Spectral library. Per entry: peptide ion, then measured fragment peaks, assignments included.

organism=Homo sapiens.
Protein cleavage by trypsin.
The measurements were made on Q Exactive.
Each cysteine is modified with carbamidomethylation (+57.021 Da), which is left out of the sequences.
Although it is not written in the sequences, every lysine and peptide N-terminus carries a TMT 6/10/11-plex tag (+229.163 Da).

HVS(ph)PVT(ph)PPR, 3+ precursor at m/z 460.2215
[
[110.071] 4 [imm H]
[112.087] 3 [imm R-NH3]
[115.086] 1
[116.070] 2
[124.075] 2
[139.086] 2
[140.082] 2
[141.102] 1
[153.102] 7
[158.092] 3 [y(1)-NH3]
[167.082] 9
[169.134] 6 [internal-PV-CO]
[170.121] 13
[175.119] 24 [y(1)]
[175.156] 2
[176.160] 7
[181.097] 8
[184.118] 6 [b(1)(2+)]
[185.116] 4 [y(3)(2+)]
[188.159] 2
[195.076] 2
[195.113] 1 [internal-PP]
[197.128] 1 [internal-PV]
[198.124] 1
[208.108] 2
[209.092] 4
[212.139] 4
[221.128] 1
[226.633] 1 [y(4)-H3PO4(2+)]
[229.167] 1
[230.170] 28 [tag ion]
[237.135] 1
[238.155] 6
[248.180] 1
[254.166] 11
[255.145] 8 [y(2)-NH3]
[266.150] 2
[268.163] 17 [b(3)-H3PO4(2+)]
[272.171] 10 [y(2)]
[276.169] 1 [y(5)-H3PO4(2+)]
[277.168] 3
[280.166] 3
[287.686] 1
[293.686] 2
[302.190] 5
[302.692] 100
[309.191] 3
[312.167] 1
[316.689] 14 [b(4)-H3PO4(2+)]
[317.151] 1 [b(3)(2+)]
[323.687] 1
[324.696] 2 [y(6)-H3PO4(2+)]
[338.184] 1
[339.234] 13 [a(1)]
[351.213] 5 [y(3)-H2O]
[352.198] 8 [y(3)-NH3]
[352.226] 10
[359.211] 1
[366.225] 3 [b(5)-H3PO4(2+)]
[367.229] 49 [b(1)]
[369.224] 37 [y(3)]
[373.203] 1
[376.275] 2
[388.899] 1
[393.744] 1
[394.903] 6
[407.742] 6
[409.219] 3
[430.251] 1
[435.234] 3
[436.229] 3
[438.302] 2 [a(2)]
[442.271] 2
[448.256] 1
[452.261] 26 [y(4)-H3PO4]
[462.245] 2
[466.297] 5 [b(2)]
[470.272] 3
[475.345] 1
[480.256] 5
[491.298] 1
[507.324] 1
[534.310] 2
[535.319] 40 [b(3)-H3PO4]
[544.292] 2
[551.330] 23 [y(5)-H3PO4]
[551.373] 1
[553.328] 1
[561.314] 3
[572.396] 1
[579.326] 1
[632.371] 2 [b(4)-H3PO4]
[648.382] 7 [y(6)-H3PO4]
[666.393] 1
[715.386] 1
[717.404] 2
[727.391] 1
[731.439] 1 [b(5)-H3PO4]
[745.401] 2
[816.471] 2
]
Estimated probability: 0.99

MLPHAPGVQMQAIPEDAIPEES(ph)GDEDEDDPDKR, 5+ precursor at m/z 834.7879
[
[110.071] 5 [imm H]
[155.081] 8 [internal-PG]
[175.119] 12 [y(1)]
[199.108] 40 [internal-PE-CO]
[226.155] 8
[227.102] 38 [internal-PE]
[230.170] 20 [tag ion]
[235.118] 4 [internal-PH]
[248.181] 5
[254.150] 10 [internal-PGV]
[260.106] 6 [internal-QM]
[266.692] 84 [y(2)(2+)]
[270.145] 5
[340.710] 5
[342.129] 75 [internal-PED]
[353.109] 6
[354.707] 17 [b(4)(2+)]
[356.145] 8 [internal-PEE]
[361.210] 11 [b(1)]
[364.220] 4 [y(4)-NH3(2+)]
[372.732] 78 [y(4)(2+)]
[374.251] 4
[375.251] 6
[376.275] 9
[382.208] 21 [internal-PGVQ]
[385.171] 10
[390.225] 18 [b(5)(2+)]
[413.166] 44 [internal-PEDA]
[425.167] 6
[430.245] 14 [y(5)(2+)]
[446.301] 5 [a(2)]
[453.245] 4
[467.263] 17 [b(7)(2+)]
[474.294] 49 [b(2)]
[482.152] 7
[498.255] 11
[502.799] 18
[513.248] 6 [internal-PGVQM]
[515.350] 8 [y(2)-NH3]
[516.796] 31 [b(8)(2+)]
[525.309] 9
[530.276] 5
[532.376] 59 [y(2)]
[543.275] 4 [y(7)-H2O(2+)]
[552.279] 12 [y(7)(2+)]
[566.830] 8
[571.347] 7 [b(3)]
[580.327] 5
[580.826] 74 [b(9)(2+)]
[586.331] 4
[587.331] 6
[588.361] 4
[597.217] 6
[609.792] 7 [y(8)(2+)]
[632.349] 8
[641.307] 12 [internal-PGVQMQ]
[646.345] 42 [b(10)(2+)]
[648.614] 8
[654.859] 24
[665.310] 5 [y(9)-H2O(2+)]
[674.313] 15 [y(9)(2+)]
[680.412] 11 [a(4)]
[684.424] 5
[696.379] 10
[701.865] 4 [b(11)-NH3(2+)]
[702.371] 4 [b(11)-NH3(2+) isotope]
[708.405] 52 [b(4)]
[710.374] 81 [b(11)(2+)]
[712.343] 16
[723.898] 6
[726.259] 4
[727.429] 9 [y(4)-NH3]
[732.398] 4
[737.382] 4 [b(12)-NH3(2+)]
[744.455] 67 [y(4)]
[745.390] 4
[745.893] 100 [b(12)(2+)]
[751.446] 19 [a(5)]
[760.338] 8 [y(11)(2+)]
[779.443] 84 [b(5)]
[788.439] 6
[794.848] 8 [y(12)-H3PO4(2+)]
[802.435] 22 [b(13)(2+)]
[825.429] 4
[841.282] 7
[850.365] 9
[859.369] 12 [y(13)-H3PO4(2+)]
[859.481] 8 [y(5)]
[914.888] 4
[923.889] 8 [y(14)-H3PO4(2+)]
[963.413] 7
[972.417] 43 [y(15)-H3PO4(2+)]
[1032.584] 12 [b(8)]
[1085.354] 5
[1103.551] 5 [y(7)]
[1160.644] 6 [b(9)]
[1200.375] 13
[1412.457] 4
[1490.782] 4 [b(12)]
[1603.862] 4 [b(13)]
]
Estimated probability: 0.99

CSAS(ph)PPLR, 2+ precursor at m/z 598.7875
[
[110.071] 15
[112.086] 9 [imm R-NH3]
[115.086] 12
[116.070] 7
[155.081] 4
[157.108] 5 [y(1)-H2O]
[158.092] 15 [y(1)-NH3]
[167.081] 9
[172.107] 4
[175.118] 57 [y(1)]
[175.156] 10
[176.159] 18
[183.149] 6
[188.159] 22
[210.123] 7
[211.143] 4
[213.636] 3
[215.113] 4
[226.118] 5
[227.154] 6
[229.165] 4
[230.169] 100 [tag ion]
[247.196] 4
[248.180] 10
[255.145] 6
[262.150] 4
[264.134] 7
[273.212] 15
[279.662] 4
[291.171] 5
[301.206] 14
[305.163] 8
[313.183] 10
[317.201] 5
[325.222] 7
[326.206] 5
[330.233] 4
[340.159] 5
[343.677] 87
[346.154] 3
[348.174] 4
[353.182] 5
[357.674] 5
[358.228] 5
[358.264] 4
[361.710] 6
[362.204] 14 [a(1)]
[368.228] 6 [y(3)-NH3]
[374.260] 6
[376.275] 23
[384.243] 56
[385.254] 5 [y(3)]
[390.200] 18 [b(1)]
[402.254] 8
[403.286] 3
[422.274] 12
[432.217] 5
[446.215] 3
[449.237] 8 [a(2)]
[464.299] 5 [y(4)-H2O]
[465.281] 19 [y(4)-NH3]
[473.328] 9
[477.231] 14 [b(2)]
[482.307] 65 [y(4)]
[502.282] 10
[516.299] 3
[520.274] 9 [a(3)]
[528.333] 4
[534.303] 5
[540.793] 9
[545.310] 4
[548.269] 15 [b(3)]
[549.797] 54 [parent-H3PO4(2+)]
[558.269] 4
[558.802] 64
[587.371] 4
[589.296] 5
[607.309] 4
[617.289] 54 [b(4)-H3PO4]
[617.336] 4
[622.367] 4 [y(6)-H3PO4]
[635.300] 18
[655.321] 6
[686.346] 5
[697.344] 7
[698.329] 7
[709.397] 4 [y(7)-H3PO4]
[714.339] 5 [b(5)-H3PO4]
[715.352] 34
[727.410] 5
[738.434] 3
[754.426] 5
[869.425] 10
[887.435] 3
[923.442] 8
[924.457] 5
[940.461] 22
[941.460] 41
[958.467] 13
[959.468] 22
]
Estimated probability: 0.99

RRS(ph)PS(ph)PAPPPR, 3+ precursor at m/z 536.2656
[
[112.087] 14 [imm R-NH3]
[115.086] 7
[139.098] 7
[157.132] 6
[158.136] 6
[166.097] 5
[167.055] 9
[167.081] 8
[169.097] 8
[175.119] 38 [y(1)]
[176.159] 9
[193.639] 5 [b(1)(2+)]
[195.113] 13
[212.139] 14
[213.123] 9
[221.155] 5
[228.150] 5
[233.642] 12 [y(4)(2+)]
[239.095] 5
[241.673] 10
[247.196] 8
[249.179] 7
[250.679] 30
[255.144] 17 [y(2)-NH3]
[262.685] 7 [b(2)-H2O(2+)]
[263.177] 7 [b(2)-NH3(2+)]
[271.690] 16 [b(2)(2+)]
[272.171] 9 [y(2)]
[276.184] 7
[285.189] 8
[292.486] 7
[297.686] 23
[299.061] 32
[306.200] 21 [b(3)-H3PO4(2+)]
[309.192] 23
[310.176] 6
[320.193] 10
[344.248] 17
[344.975] 8
[346.213] 8
[351.214] 9 [y(3)-H2O]
[352.198] 38 [y(3)-NH3]
[354.213] 7
[360.176] 6
[369.223] 23 [y(3)]
[380.724] 23
[386.271] 12 [b(1)]
[389.237] 21
[389.730] 26
[398.243] 41
[406.245] 12
[426.722] 10
[429.221] 7
[429.713] 9
[438.226] 43 [b(5)-H3PO4(2+)]
[448.265] 10 [y(4)-H2O]
[449.250] 38 [y(4)-NH3]
[450.774] 5
[456.939] 8
[459.286] 11
[462.944] 15
[464.768] 6
[465.271] 26
[466.277] 99 [y(4)]
[468.291] 15
[470.948] 19
[471.277] 60
[473.283] 10
[473.777] 10
[476.950] 53
[482.287] 13
[482.954] 17
[508.272] 8
[509.608] 7
[522.268] 19 [b(7)-H3PO4(2+)]
[531.278] 10
[562.347] 6
[571.261] 6 [b(7)(2+)]
[594.369] 5
[611.345] 6
[619.344] 6
[620.342] 7
[620.845] 7
[627.348] 9
[632.842] 7
[633.340] 8
[634.366] 100 [y(6)]
[636.357] 10
[641.353] 8
[641.851] 17
[648.338] 6
[650.860] 5
[651.358] 6
[703.390] 9 [y(7)-H3PO4]
[713.377] 6
[730.438] 6
[731.381] 8
[800.442] 22 [y(8)-H3PO4]
[818.453] 18
[887.479] 9
]
Estimated probability: 0.99